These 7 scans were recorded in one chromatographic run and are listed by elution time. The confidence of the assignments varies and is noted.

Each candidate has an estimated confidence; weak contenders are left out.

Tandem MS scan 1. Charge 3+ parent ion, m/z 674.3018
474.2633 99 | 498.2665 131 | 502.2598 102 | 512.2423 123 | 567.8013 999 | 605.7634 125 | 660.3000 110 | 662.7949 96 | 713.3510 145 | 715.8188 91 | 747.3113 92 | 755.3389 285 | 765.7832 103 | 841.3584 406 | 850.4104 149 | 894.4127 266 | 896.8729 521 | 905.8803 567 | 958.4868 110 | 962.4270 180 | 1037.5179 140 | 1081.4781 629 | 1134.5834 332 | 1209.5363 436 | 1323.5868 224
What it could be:
1. PIEGDWNGAGC[+71.0371]HTNYSTK (0.90)
Neutral mass: 2019.884 Da
Identified fragments: 498.2665 y_4 | 512.2423 b_5 | 713.3510 y_6 | 755.3389 y_13++ | 841.3584 y_15++ | 850.4104 y_7 | 896.8729 y_16-H2O++ | 905.8803 y_16++ | 962.4270 y_17++ | 1081.4781 y_9 | 1209.5363 y_11 | 1323.5868 y_12

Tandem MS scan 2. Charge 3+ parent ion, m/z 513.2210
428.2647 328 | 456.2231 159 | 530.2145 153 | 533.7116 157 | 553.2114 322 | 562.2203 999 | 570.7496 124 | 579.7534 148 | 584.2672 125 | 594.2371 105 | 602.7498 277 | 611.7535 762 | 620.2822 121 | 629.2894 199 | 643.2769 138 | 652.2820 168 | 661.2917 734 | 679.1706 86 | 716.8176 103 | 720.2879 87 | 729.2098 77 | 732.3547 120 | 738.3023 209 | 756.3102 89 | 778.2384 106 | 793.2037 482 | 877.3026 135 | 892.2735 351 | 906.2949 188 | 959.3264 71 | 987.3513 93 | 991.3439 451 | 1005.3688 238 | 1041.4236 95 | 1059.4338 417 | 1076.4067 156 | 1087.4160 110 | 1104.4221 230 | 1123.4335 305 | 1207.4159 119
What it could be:
1. SEVVGYM(ox)GDDNLAK with an aluminium ion in place of three protons (+23.958 Da); the site is not settled (0.90)
Neutral mass: 1536.641 Da
Identified fragments: 533.7116 y_9++ | 553.2114 y_10-H2O++ | 562.2203 y_10++ | 579.7534 y_11-CH4SO++ | 584.2672 y_5 | 602.7498 y_11-H2O++ | 611.7535 y_11++ | 629.2894 y_12-CH4SO++ | 652.2820 y_12-H2O++ | 661.2917 y_12++ | 738.3023 y_7-H2O | 756.3102 y_7 | 1059.4338 y_10-CH4SO | 1123.4335 y_10 | 1207.4159 b_11

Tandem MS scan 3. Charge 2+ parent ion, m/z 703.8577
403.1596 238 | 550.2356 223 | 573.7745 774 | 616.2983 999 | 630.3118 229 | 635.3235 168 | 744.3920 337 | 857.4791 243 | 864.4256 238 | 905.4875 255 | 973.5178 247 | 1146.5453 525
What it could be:
1. FLC[+71.0371]DLKPGDEAK (0.90)
Neutral mass: 1405.701 Da
Identified fragments: 550.2356 b_4 | 573.7745 y_10++ | 616.2983 y_6 | 630.3118 y_11++ | 744.3920 y_7 | 857.4791 y_8 | 1146.5453 y_10

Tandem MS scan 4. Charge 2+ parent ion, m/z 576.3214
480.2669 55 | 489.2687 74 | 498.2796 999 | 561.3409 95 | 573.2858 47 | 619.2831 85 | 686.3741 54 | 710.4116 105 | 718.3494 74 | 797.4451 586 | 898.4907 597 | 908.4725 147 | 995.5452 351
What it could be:
1. GVPTSSSLLYK (0.90)
Error: +4.2 ppm
Neutral mass: 1150.628 Da
Specificity: one end was not made by the enzyme
Order not fixed by the main ion series: G1-V2, S6-K11
Identified fragments: 489.2687 y_9-H2O++ | 498.2796 y_9++ | 710.4116 y_6 | 797.4451 y_7 | 898.4907 y_8 | 995.5452 y_9

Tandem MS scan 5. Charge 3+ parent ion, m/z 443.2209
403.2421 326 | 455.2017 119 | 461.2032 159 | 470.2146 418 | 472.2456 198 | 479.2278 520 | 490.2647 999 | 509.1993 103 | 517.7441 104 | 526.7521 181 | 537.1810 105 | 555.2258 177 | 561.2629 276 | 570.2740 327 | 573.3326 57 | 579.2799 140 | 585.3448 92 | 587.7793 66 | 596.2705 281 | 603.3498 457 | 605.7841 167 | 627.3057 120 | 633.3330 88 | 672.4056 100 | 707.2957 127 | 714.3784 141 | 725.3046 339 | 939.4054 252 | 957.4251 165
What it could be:
1. VASLSNELSVER and an aluminium ion in place of three protons (+23.958 Da), position not fixed by the fragments (0.40)
Neutral mass: 1326.641 Da
Identified fragments: 470.2146 y_8-H2O++ | 490.2647 y_4 | 526.7521 y_9-H2O++ | 570.2740 y_10-H2O++ | 579.2799 y_10++ | 585.3448 y_5-H2O | 603.3498 y_5 | 605.7841 y_11-H2O++ | 707.2957 b_7-H2O | 725.3046 b_7 | 939.4054 y_8-H2O | 957.4251 y_8

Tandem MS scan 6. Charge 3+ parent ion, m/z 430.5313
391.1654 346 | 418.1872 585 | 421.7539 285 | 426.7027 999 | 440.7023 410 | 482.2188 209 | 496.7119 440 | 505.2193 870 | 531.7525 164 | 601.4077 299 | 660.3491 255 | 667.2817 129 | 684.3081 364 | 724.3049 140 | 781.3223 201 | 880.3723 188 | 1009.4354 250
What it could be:
1. KAEQWNVEVY with an aluminium ion in place of three protons (+23.958 Da); the site is not settled (0.40)
Neutral mass: 1288.572 Da
Identified fragments: 391.1654 b_6++ | 440.7023 b_7++ | 496.7119 b_8-NH3++ | 505.2193 b_8++ | 667.2817 b_5 | 781.3223 b_6 | 1009.4354 b_8

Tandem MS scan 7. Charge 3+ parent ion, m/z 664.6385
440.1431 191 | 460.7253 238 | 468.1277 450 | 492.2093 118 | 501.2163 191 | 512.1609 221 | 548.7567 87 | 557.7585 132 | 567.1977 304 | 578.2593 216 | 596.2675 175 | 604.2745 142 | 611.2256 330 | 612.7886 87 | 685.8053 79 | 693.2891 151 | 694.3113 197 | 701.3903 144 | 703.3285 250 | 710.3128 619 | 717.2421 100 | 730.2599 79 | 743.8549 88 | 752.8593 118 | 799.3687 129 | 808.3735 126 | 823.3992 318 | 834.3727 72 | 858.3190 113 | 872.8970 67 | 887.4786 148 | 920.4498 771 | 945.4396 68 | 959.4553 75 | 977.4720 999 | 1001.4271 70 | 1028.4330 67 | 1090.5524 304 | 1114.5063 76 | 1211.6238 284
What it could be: no reliable match
Neutral mass: 1990.894 Da

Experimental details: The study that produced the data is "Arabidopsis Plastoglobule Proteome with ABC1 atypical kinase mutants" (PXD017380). Species of origin: Arabidopsis thaliana. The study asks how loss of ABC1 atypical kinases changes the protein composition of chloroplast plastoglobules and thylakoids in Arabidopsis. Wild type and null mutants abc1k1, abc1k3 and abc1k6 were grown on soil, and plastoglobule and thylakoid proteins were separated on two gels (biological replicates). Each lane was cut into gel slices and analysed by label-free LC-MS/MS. Recorded for this sample: strain: Col-0; time: 2.5 weeks growth; medium: soil, 16 hour photoperiod. Proteolysis was carried out with trypsin. Acquired on Q Exactive.